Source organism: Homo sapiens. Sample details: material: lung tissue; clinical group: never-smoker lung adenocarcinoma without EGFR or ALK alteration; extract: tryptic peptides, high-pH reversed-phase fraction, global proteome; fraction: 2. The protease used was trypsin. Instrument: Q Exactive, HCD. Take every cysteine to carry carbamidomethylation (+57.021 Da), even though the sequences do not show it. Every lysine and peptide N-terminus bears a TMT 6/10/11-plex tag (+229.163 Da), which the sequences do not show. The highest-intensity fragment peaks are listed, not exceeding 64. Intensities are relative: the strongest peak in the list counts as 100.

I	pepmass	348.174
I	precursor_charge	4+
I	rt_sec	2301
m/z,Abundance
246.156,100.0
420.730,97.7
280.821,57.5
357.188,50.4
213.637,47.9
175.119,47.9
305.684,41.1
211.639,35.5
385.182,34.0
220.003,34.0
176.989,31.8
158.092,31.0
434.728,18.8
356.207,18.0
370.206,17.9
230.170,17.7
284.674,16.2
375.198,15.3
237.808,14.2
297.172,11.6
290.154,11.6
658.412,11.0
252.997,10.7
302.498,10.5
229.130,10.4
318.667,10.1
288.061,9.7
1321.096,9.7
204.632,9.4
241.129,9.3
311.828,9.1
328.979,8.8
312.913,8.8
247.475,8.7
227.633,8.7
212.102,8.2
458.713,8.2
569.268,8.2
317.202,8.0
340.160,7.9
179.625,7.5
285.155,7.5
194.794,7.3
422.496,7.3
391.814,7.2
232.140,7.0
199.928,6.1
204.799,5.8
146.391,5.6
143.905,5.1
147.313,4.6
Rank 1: SHREEM(ox)EAR (confidence 0.99)
PTMs: oxidation on M6
Chemical formula: C52[13C]4H93N18[15N]O20S
Calculated monoisotopic mass: 1388.6670 Da
Explained intensity: 39%
Bond coverage: 8 of 8
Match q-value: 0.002
Observed mass: 1388.667 Da
Order not shown by the fragments: none
Peak assignments:
158.092,y1-NH3
175.119,y1
227.633,b2++
229.130,y2-NH3
230.170,tag ion
246.156,y2
290.154,b5+++
297.172,b3-NH3++
305.684,b3++
317.202,b1
357.188,y3-H2O
370.206,b4++
375.198,y3
434.728,b5++